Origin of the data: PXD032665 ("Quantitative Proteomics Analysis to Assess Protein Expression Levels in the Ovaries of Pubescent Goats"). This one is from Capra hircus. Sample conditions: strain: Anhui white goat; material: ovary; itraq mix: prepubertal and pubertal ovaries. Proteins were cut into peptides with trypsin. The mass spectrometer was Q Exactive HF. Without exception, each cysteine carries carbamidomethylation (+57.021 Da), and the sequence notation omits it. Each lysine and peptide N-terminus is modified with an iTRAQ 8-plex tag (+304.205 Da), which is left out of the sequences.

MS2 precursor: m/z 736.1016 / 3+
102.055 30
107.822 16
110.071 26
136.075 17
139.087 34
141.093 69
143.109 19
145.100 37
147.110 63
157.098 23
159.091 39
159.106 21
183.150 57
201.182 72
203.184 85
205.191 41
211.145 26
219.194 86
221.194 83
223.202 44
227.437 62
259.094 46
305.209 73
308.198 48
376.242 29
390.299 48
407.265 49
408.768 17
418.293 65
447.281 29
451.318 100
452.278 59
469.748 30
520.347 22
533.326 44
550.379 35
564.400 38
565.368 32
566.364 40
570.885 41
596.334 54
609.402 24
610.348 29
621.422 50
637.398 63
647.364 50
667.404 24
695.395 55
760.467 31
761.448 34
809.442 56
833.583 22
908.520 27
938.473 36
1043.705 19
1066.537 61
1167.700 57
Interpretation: FSGVNEQPPIVLAVK
ID confidence: 0.99
Share of listed intensity explained: 34% | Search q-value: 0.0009
Peak assignments: 451.318: y1 | 550.379: y2 | 621.422: y3 | 833.583: y5 | 1043.705: y7 | 570.885: y8^2 | 452.278: b1 | 596.334: b3 | 695.395: b4 | 809.442: b5 | 938.473: b6 | 1066.537: b7 | 667.404: a4 | 308.198: internal PPI | 407.265: internal PPIV | 520.347: internal PPIVL | 102.055: imm(E) | 305.209: tag ion